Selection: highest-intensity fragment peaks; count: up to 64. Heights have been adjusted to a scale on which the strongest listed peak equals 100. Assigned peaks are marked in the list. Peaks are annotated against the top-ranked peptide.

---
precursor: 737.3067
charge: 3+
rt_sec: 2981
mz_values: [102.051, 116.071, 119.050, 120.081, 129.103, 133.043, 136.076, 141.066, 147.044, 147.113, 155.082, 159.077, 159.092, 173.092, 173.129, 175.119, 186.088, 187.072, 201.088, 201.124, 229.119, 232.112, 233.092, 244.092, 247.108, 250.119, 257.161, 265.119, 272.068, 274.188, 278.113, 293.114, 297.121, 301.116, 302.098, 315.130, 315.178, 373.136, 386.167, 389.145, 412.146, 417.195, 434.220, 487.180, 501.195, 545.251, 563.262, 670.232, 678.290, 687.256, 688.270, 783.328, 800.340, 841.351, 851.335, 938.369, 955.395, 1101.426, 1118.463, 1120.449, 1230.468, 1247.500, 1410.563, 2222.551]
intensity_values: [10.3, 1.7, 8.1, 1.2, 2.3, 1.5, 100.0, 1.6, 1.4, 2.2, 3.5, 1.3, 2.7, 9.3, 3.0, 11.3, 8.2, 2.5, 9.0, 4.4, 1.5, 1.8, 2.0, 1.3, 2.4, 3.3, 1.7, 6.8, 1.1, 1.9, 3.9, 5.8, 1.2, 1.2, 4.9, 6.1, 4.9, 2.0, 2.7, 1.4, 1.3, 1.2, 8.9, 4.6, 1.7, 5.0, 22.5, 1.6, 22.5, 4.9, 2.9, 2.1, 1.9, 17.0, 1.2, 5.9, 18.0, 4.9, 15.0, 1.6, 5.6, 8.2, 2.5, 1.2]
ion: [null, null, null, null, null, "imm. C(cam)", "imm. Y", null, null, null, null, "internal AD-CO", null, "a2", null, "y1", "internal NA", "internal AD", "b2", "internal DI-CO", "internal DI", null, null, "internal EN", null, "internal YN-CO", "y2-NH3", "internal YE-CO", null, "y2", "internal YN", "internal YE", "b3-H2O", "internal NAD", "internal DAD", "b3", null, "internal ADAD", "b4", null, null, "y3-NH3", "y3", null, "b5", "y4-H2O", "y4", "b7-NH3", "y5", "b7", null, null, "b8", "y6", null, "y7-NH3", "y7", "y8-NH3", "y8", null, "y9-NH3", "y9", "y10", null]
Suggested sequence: AENADADIYEYNYDEC(cam)VR, probability 99%
Mods: carbamidomethylation on C16 | Explained intensity: 84% | Bond coverage: 15 of 17 | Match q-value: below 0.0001 | Protein: Diaminopropionate ammonia-lyase (ygeX, A0A0B7GRS5) | Residues whose order the peaks leave open: A1-E2, A6-D7

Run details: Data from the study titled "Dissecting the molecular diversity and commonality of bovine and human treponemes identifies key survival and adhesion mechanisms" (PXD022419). Conditions of this sample: material: cell pellet. The digestion used trypsin. Mass spectrometer used: Q Exactive.